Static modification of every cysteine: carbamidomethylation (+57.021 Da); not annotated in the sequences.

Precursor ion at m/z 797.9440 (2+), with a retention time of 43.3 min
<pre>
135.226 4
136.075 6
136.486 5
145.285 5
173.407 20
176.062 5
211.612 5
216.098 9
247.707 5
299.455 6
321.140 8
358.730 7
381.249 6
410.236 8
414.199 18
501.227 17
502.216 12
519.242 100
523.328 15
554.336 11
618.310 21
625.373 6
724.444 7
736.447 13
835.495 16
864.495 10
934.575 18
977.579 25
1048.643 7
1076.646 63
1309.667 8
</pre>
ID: AAPIGIGGVQIVPTNTS
How sure: 90%
Formula: C70H119N19O23
Theoretical neutral mass: 1593.8726 Da
Precursor mass error: +0.5 ppm
Explained intensity: 67%
Cleavages seen: 6 of 16
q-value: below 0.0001
Species: Ferrimicrobium acidiphilum
Cleavage: one end was not made by the enzyme
Stretches of unproven order: A1-G5, G7-Q10, P13-T14, N15-S17
Assigned peaks:
519.242	y5+
1076.646	b12+
977.579	b11+
618.310	y6+
414.199	internal PTNT
501.227	y5-H2O+
523.328	b6+
502.216	y5-NH3+
864.495	b10+
216.098	internal TN
321.140	y3+
410.236	b5+
381.249	internal PIGI

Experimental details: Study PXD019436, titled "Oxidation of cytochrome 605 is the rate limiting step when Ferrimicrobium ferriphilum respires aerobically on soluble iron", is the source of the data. Species sampled: Ferrimicrobium acidiphilum DSM 19497. Sample conditions: strain: DSM 19497; material: cells. The digest was prepared with trypsin. The instrument was Orbitrap Fusion, and the fragmentation method was HCD.